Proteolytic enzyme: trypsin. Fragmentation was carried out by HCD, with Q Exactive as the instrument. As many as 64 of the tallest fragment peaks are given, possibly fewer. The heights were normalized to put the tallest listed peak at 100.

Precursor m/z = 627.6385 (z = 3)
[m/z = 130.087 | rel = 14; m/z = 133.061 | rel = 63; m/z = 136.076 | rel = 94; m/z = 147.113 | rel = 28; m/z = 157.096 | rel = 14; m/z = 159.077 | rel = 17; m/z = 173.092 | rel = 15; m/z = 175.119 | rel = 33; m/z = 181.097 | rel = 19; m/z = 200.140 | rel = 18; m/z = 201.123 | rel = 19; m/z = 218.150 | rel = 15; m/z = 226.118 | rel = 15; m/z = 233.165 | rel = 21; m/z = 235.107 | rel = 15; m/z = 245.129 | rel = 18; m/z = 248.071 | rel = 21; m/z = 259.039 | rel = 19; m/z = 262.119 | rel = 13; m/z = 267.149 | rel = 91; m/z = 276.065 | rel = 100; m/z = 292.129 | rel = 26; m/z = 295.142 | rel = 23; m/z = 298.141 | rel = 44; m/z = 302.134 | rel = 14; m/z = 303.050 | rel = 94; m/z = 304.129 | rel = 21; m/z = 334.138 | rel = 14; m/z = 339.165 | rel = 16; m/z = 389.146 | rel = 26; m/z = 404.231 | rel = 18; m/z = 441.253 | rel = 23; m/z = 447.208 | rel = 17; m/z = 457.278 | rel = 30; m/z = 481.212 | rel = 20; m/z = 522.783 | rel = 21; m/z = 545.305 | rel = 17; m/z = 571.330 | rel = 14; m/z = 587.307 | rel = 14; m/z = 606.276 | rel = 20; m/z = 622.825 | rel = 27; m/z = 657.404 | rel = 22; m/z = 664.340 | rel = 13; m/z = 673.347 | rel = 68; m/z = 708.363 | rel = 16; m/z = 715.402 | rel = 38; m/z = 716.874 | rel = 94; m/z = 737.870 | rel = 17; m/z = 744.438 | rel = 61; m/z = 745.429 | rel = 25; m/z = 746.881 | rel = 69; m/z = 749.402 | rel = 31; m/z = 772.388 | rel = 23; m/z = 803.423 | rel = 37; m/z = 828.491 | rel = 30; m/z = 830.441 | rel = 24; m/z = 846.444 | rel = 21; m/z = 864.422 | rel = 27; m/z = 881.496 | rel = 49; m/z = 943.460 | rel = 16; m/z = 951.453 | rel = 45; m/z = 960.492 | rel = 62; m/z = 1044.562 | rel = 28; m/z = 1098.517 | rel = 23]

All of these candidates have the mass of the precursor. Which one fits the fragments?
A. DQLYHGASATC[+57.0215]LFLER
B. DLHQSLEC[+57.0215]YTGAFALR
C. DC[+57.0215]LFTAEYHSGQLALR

Choice C, DC[+57.0215]LFTAEYHSGQLALR. Count the b and y ions that match: 1 for A, 1 for B and 14 for C.

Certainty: secure
Assigned peaks: 136.076 -> imm. Y; 175.119 -> y(1); 248.071 -> a(2); 276.065 -> b(2); 302.134 -> int. TAE; 389.146 -> b(3); 441.253 -> y(8)++; 522.783 -> y(9)++; 587.307 -> y(10)++; 622.825 -> y(11)++; 657.404 -> y(6); 664.340 -> y(12)-H2O++; 673.347 -> y(12)++; 737.870 -> y(13)-H2O++; 744.438 -> y(7); 746.881 -> y(13)++; 803.423 -> y(14)++; 881.496 -> y(8); 1044.562 -> y(9)